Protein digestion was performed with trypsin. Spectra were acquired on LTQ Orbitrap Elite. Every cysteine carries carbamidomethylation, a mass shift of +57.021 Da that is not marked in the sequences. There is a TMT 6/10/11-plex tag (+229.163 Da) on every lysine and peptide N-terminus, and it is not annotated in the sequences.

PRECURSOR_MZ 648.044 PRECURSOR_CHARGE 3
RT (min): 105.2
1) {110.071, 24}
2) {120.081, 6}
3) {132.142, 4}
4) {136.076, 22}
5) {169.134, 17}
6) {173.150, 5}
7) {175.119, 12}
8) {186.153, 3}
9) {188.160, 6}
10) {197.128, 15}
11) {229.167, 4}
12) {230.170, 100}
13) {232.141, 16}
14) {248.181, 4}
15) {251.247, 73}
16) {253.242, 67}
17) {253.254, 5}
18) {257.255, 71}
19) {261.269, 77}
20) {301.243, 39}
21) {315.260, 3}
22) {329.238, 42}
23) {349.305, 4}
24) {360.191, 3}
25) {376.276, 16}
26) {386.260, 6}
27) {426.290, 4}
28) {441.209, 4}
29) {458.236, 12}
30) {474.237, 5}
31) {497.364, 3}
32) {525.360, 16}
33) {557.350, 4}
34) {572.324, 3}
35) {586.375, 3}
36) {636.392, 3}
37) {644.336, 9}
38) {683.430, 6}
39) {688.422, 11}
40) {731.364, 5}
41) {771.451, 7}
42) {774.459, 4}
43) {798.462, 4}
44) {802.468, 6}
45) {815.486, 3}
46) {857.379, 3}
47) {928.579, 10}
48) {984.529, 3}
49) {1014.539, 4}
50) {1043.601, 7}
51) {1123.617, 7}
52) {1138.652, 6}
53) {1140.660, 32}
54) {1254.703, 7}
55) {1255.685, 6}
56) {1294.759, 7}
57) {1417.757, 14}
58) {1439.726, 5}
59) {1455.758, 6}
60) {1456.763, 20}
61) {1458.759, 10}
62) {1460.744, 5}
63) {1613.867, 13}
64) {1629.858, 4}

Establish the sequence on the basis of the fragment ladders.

The precursor m/z of 648.044 at charge 3+ translates to a neutral mass of 1941.110 Da.

y ions, from the C-terminus, starting at water plus a proton (19.018):
y1 175.119: +156.101 = R
y2 232.141: +57.022 = G
y4 458.236: +226.095 = a gap that could be E + P
y5 815.486: +357.250 = K(+229.16)
y6 928.579: +113.093 = L/I
y7 1043.601: +115.022 = D
y8 1140.660: +97.059 = P
y9 1254.703: +114.043 = N
y10 1417.757: +163.054 = Y
y12 1613.867: +196.110 = a gap that could be P + V
Subtracting the last y ion from MH+: 328.25 = V with the terminal +229.16

b ladder from the N-terminus, baseline proton = 1.007:
b1 329.238: +328.231 = V with the terminal +229.16
b2 426.290: +97.052 = P
b3 525.360: +99.070 = V
b4 688.422: +163.062 = Y
b5 802.468: +114.046 = N
b7 1014.539: +212.071 = a gap that could be D + P

These steps get as far as VPVYNPDLK[226.095]GR, leaving the gaps open. Mass does not tell L from I, so L stands for either.

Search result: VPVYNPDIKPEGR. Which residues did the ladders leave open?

PE accounts for the 226.095 gap (calc. 226.095).
Total: 1941.109 Da calculated, 1941.110 Da from the precursor.

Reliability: almost certain, 99%
Fragment ions: 230.170 = tag ion | 329.238 = b1 | 301.243 = a1 | 1140.660 = y8 | 136.076 = imm Y | 232.141 = y2 | 525.360 = b3 | 1417.757 = y10 | 1613.867 = y12 | 458.236 = y4 | 175.119 = y1 | 688.422 = b4 | 928.579 = y6 | 1123.617 = y8-NH3 | 1254.703 = y9 | 1043.601 = y7 | 683.430 = int. PDIK | 802.468 = b5 | 474.237 = int. PVYN | 441.209 = y4-NH3 | 1014.539 = b7 | 426.290 = b2 | 798.462 = y5-NH3 | 815.486 = y5 | 497.364 = a3 | 360.191 = int. PVY | 586.375 = int. DIK